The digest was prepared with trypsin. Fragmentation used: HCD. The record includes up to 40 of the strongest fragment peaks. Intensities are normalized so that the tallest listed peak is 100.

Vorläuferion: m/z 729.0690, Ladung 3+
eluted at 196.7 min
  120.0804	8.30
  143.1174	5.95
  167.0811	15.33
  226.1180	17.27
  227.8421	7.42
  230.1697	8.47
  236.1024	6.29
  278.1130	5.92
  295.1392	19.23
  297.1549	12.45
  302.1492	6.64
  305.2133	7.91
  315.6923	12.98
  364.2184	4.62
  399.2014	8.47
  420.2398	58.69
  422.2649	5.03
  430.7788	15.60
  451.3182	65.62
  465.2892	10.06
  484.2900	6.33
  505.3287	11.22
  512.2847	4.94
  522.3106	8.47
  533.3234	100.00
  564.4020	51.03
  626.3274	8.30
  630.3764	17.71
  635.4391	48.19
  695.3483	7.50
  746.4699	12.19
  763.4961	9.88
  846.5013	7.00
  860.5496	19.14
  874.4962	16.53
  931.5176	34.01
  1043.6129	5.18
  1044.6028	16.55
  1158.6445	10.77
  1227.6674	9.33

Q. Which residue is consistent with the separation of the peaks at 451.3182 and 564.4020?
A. gap=113.0838; residue=leucine or isoleucine (L/I); residue mass=113.0841

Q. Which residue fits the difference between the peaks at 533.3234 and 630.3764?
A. Spacing 97.0530 -> proline (P), residue mass 97.0528.

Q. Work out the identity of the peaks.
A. 451.3182 is y1 +K[TMTpro], 564.4020 is y2 +L, 635.4391 is y3 +A, 763.4961 is y4 +Q, 860.5496 is y5 +P, 430.7788 is y5++, 420.2398 is b1 +[TMTpro]-D, 533.3234 is b2 +L, 630.3764 is b3 +P, 874.4962 is b5 +PF, 931.5176 is b6 +G, 1044.6028 is b7 +I, 1158.6445 is b8 +N, 746.4699 is y4-NH3, 422.2649 is y5-NH3++, 465.2892 is y6-H3PO4++, 1043.6129 is y7-H3PO4, 522.3106 is y7-H3PO4++, 1227.6674 is b9-H3PO4, 505.3287 is a2, 846.5013 is a5, 226.1180 is internal-PQ, 297.1549 is internal-PQA, 302.1492 is internal-PFG, 399.2014 is internal-PPFG, 512.2847 is internal-PPFGI, 626.3274 is internal-PPFGIN, 120.0804 is immonium F, 305.2133 is tag ion

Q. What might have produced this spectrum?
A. [TMTpro]-DLPPFGINS[Phospho]PQALK[TMTpro]
Estimated probability: 0.99